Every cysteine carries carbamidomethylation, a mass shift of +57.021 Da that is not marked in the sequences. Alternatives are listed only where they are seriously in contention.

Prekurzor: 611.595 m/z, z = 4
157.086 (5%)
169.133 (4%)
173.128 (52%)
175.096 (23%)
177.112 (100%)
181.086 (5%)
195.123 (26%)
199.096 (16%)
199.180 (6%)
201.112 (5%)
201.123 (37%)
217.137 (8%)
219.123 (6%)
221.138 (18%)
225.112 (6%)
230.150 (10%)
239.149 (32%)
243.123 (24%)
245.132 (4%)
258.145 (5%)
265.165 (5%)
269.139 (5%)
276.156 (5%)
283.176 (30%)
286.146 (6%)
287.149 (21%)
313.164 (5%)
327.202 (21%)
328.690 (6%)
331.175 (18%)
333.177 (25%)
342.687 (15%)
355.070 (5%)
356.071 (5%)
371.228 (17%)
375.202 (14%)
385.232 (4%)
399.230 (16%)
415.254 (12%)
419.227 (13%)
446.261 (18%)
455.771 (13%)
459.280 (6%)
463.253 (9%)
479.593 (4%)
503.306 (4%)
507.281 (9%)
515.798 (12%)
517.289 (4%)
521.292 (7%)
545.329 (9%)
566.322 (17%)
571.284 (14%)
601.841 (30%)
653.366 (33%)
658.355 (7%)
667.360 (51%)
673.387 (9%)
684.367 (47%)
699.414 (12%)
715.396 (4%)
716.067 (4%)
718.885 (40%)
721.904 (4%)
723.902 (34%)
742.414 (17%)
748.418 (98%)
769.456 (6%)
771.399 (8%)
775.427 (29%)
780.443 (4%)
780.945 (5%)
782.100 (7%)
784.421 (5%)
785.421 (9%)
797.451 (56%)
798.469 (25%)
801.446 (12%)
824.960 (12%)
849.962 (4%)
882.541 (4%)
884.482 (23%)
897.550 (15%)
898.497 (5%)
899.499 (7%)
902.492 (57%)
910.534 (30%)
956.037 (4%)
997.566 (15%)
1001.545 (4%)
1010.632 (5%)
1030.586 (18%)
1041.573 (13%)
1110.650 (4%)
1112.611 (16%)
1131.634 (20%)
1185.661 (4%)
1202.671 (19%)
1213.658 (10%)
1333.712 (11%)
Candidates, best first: {"VTPSRTEIIIMATKTQQVLGEK": 0.99}
Modifications: none | Share of listed intensity explained: 43% | Observed mass: 2442.351 Da
Fragment ions: 748.418 (y20+++), 902.492 (y8), 173.128 (a2), 667.360 (y12++), 684.367 (PSRTEI internal), 201.123 (b2), 723.902 (y13++), 601.841 (y11++), 333.177 (y3), 884.482 (b8), 1131.634 (y10), 1202.671 (y11), 446.261 (y4), 1030.586 (y9), 566.322 (y10++), 997.566 (b9), 571.284 (PSRTE internal), 801.446 (y7), 515.798 (y9++), 1333.712 (y12), 545.329 (y5), 507.281 (y9-NH3++), 673.387 (y6), 771.399 (b7), 782.100 (y21+++), 658.355 (y12-H2O++), 276.156 (y2), 258.145 (y2-H2O), 780.945 (y14++ M+1), 784.421 (y7-NH3), 780.443 (y14++), 716.067 (y19+++), 1110.650 (b10)

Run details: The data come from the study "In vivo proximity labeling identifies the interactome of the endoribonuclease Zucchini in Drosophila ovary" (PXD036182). Organism(s): Drosophila melanogaster. Sample details: material: ovary; genotype: transgenic Zucchini-TurboID; treatment: bait: Zucchini-TurboID; extract: streptavidin-enriched biotinylated peptides. Digest: trypsin. These are HCD spectra acquired on Orbitrap Eclipse.